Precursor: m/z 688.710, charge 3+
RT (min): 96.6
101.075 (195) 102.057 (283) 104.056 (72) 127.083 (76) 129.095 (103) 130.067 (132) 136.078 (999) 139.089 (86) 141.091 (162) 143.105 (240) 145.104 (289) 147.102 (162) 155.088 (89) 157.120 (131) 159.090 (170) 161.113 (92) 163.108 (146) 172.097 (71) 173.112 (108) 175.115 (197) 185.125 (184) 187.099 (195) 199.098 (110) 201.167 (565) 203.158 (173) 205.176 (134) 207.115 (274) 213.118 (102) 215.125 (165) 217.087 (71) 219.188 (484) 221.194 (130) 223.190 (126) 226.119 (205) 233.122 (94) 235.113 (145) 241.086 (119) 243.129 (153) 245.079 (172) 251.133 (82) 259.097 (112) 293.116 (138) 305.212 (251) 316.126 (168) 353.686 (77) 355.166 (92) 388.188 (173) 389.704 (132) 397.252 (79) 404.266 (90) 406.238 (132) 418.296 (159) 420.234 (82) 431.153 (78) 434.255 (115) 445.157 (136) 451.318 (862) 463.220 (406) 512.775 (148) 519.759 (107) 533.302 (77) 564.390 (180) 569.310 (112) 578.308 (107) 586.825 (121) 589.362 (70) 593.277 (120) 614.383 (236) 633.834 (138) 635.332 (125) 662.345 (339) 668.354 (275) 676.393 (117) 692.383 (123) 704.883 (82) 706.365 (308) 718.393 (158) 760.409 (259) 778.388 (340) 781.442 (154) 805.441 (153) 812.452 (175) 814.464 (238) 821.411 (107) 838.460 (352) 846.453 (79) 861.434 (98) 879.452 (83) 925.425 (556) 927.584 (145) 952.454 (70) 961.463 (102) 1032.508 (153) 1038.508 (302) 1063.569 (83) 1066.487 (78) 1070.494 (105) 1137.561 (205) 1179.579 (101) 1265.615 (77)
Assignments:
* 136.078 = imm Y
* 451.318 = y1
* 925.425 = b6
* 778.388 = b5
* 1038.508 = b7
* 305.212 = cleaved tag
* 814.464 = y4
* 614.383 = y2
* 578.308 = b3
Best match: (itraq8)-GTDEAM(ox)LVIEAYK(itraq8), near certain, 99%
Formula: C77[13C]14H150N20[15N]2O29S | Theoretical neutral mass: 2063.1070 Da | Matched intensity: 22% | Bonds covered: 7 of 12 | Observed mass: 2063.108 Da | Order taken from the database: G1-D3, E4-A5, V8-I9, E10-A11

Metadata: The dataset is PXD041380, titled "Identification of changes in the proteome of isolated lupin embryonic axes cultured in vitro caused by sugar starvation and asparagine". Species listed for the study: Lupinus albus and Lupinus mutabilis. Axes ground in liquid nitrogen, Tris buffer extraction, TCA/acetone precipitation, FASP digestion, iTRAQ 8plex labelling, pooled, high-pH reversed-phase fractionation (25 fractions), LC-MS/MS on Q Exactive. Experimental condition: material: embryonic axes; time: 96 h in vitro culture; medium: Heller medium. The digestion used trypsin. Source instrument: Q Exactive.